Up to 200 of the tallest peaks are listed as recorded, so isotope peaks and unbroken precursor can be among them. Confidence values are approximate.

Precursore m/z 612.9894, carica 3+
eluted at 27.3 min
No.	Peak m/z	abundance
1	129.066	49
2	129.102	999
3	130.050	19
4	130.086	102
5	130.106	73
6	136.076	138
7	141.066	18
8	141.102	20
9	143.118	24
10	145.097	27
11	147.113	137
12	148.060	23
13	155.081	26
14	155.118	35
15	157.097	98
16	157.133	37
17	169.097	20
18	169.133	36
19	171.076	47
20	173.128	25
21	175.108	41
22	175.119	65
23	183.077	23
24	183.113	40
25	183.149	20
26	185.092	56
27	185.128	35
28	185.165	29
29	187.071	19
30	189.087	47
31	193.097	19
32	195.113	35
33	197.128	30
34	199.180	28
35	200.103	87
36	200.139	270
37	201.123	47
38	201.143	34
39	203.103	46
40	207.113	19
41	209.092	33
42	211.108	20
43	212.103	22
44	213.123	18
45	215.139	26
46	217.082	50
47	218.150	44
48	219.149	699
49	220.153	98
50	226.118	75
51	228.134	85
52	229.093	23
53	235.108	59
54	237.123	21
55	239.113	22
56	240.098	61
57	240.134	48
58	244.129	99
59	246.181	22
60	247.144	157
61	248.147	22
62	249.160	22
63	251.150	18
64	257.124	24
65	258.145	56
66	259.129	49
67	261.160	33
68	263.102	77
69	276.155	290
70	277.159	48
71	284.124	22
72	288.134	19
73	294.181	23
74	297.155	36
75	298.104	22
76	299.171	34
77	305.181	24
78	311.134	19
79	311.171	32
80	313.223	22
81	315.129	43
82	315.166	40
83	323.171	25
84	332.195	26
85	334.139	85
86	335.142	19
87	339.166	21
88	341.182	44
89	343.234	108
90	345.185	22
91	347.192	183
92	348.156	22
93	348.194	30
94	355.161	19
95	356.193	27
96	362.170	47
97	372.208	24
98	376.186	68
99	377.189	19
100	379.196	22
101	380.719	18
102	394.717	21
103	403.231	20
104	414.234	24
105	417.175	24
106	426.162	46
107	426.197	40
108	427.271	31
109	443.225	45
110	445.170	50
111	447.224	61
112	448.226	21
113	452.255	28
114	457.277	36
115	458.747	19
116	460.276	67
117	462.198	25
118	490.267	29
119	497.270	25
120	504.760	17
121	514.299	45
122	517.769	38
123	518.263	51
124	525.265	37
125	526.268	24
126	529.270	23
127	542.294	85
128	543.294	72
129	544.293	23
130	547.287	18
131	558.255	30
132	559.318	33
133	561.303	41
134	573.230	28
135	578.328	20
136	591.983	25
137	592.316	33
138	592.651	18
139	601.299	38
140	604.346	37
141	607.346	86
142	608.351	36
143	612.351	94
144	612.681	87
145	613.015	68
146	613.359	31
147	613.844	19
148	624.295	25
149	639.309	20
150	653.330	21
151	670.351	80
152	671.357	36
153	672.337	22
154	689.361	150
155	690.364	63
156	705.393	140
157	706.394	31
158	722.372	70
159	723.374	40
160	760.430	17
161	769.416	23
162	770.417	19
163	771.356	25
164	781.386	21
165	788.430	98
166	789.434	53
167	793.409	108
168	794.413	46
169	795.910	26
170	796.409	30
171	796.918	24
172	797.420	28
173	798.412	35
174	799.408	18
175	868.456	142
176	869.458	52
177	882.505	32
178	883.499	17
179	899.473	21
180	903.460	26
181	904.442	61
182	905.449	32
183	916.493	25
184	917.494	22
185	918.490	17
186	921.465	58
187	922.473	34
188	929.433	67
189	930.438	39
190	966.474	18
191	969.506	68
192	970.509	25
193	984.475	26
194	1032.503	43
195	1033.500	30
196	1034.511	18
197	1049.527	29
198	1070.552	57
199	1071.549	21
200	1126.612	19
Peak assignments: y1 +E at 148.06, y2 +K at 276.16, y3 +A at 347.19, y4 +L at 460.28, y5 +F at 607.35, y6 +D at 722.37, y7 +A at 793.41, y8 +Q at 921.47, y9 +Q at 1049.53, y9++ at 525.27, y14++ at 795.91, b2 +FV at 247.14, b3 +D at 362.17, b4 +K at 490.27, b5 +A at 561.30, b6 +Q at 689.36, b6++ at 345.19, b7 +V at 788.43, b7++ at 394.72, b8 +Q at 916.49, b8++ at 458.75, y1-H2O at 130.05, y2-H2O at 258.15, y2-NH3 at 259.13, y8-H2O at 903.46, y8-NH3 at 904.44, y9-NH3 at 1032.50, b4-NH3++ at 237.12, b6-NH3 at 672.34, a2 at 219.15, a7 at 760.43, internal-AQV at 299.17, internal-LAK at 313.22, internal-QAD at 315.13, internal-DKA at 315.17, internal-FLA at 332.20, internal-ADF at 334.14, internal-QVQ at 356.19, internal-DFL at 376.19, internal-VDKA at 414.23, internal-DKAQ at 443.23, internal-ADFL at 447.22, internal-QADF at 462.20, a2 13C at 220.15, b2 13C at 248.15, y2 13C at 277.16, internal-ADF 13C at 335.14, y3 13C at 348.19, internal-DFL 13C at 377.19, internal-ADFL 13C at 448.23, y5 13C at 608.35, b6 13C at 690.36, y6 13C at 723.37, b7 13C at 789.43, y7 13C at 794.41, y14++ 13C at 796.41, y14++ 13C2 at 796.92, y14++ 13C3 at 797.42, y8-NH3 13C at 905.45, b8 13C at 917.49, b8 13C2 at 918.49, y8 13C at 922.47, y9-NH3 13C at 1033.50, y9-NH3 13C2 at 1034.51
ID: FVDKAQVQQADFLAKE
Confidence: confident, 99%
Formula: C83H129N21O26; Calculated monoisotopic mass: 1835.9418 Da; Matched intensity: 37%
Apparently also in the isolation window: GVTTYTFNPVK [z=2] - y1 at 147.11, b2 at 157.10, y2 at 246.18, y3 at 343.23, y4 at 457.28, y5 at 604.35, y6 at 705.39, y7 at 868.46, y8 at 969.51, y9 at 1070.55

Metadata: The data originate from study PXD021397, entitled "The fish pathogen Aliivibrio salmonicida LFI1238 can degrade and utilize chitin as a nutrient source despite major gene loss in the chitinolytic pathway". The sample comes from Aliivibrio salmonicida LFI1238. Recorded for this sample: strain: LFI1238; medium: minimal medium with 1% beta-chitin as sole carbon source; time: mid-exponential phase. Proteins were cut into peptides with trypsin. Recorded with HCD fragmentation (instrument: Q Exactive).